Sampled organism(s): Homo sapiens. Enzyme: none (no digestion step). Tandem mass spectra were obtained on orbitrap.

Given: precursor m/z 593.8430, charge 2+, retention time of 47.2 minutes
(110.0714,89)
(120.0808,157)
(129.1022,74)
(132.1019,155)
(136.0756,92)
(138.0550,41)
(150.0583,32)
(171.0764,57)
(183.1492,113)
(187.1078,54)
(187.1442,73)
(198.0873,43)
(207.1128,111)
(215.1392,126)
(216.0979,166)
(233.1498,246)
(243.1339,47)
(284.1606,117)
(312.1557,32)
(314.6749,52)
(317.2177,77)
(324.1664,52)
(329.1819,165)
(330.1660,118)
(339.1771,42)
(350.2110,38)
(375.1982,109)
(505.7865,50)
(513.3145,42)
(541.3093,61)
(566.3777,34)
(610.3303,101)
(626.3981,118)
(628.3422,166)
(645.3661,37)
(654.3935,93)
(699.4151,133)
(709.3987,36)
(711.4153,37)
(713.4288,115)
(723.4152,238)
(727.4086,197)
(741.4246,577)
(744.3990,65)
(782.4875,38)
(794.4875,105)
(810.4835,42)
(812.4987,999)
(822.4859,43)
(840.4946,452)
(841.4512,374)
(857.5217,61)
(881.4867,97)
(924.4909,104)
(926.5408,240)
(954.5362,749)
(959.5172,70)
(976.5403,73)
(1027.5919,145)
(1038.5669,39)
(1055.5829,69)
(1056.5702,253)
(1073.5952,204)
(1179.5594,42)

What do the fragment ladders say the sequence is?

Precursor m/z 593.8430 at 2+ works out to 1185.671 Da neutral mass.

y ladder, starting at 19.018 for water plus a proton, read from the C-terminus:
y1 132.1019: +113.0841 = L/I
y2 233.1498: +101.0479 = T
y 976.5403: +743.3905 = a stretch of undetermined residues
y 1073.5952: +97.0549 = P
Intact peptide (MH+) less the final y ion: 113.08 = L/I

With a proton (1.007) as the starting point, the b ladder from the N-terminus reads:
b 541.3093: +540.3020 = a stretch of undetermined residues
b 654.3935: +113.0842 = L/I
b 741.4246: +87.0311 = S
b 840.4946: +99.0700 = V
b 954.5362: +114.0416 = N
b 1055.5829: +101.0467 = T
From the last b ion to the whole peptide (MH+, less water): 113.09 = L/I

Across the two ladders, b 541.3093 to the complement of y 976.5403: 330.16 = a stretch of undetermined residues

Result: LP[330.16 Da]LSVNTL, incomplete where a mass is shown. I and L are not distinguished.

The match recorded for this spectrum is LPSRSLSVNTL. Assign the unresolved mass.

330.16 Da is SRS, whose residues add up to 330.165.
Peptide mass: 1185.672 Da (calculated).

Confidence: 0.99
Identified fragments:
132.1019  y1+
183.1492  a2+
187.1078  int SV
198.0873  int NT-H2O
215.1392  y2-H2O+
216.0979  int NT
233.1498  y2+
329.1819  y3-H2O+
330.1660  y3-NH3+
513.3145  a5+
541.3093  b5+
626.3981  a6+
628.3422  int PSRSLS
654.3935  b6+
713.4288  a7+
723.4152  b7-H2O+
741.4246  b7+
812.4987  a8+
822.4859  b8-H2O+
840.4946  b8+
926.5408  a9+
954.5362  b9+
959.5172  y9-NH3+
976.5403  y9+
1027.5919  a10+
1038.5669  b10-NH3+
1055.5829  b10+
1056.5702  y10-NH3+
1073.5952  y10+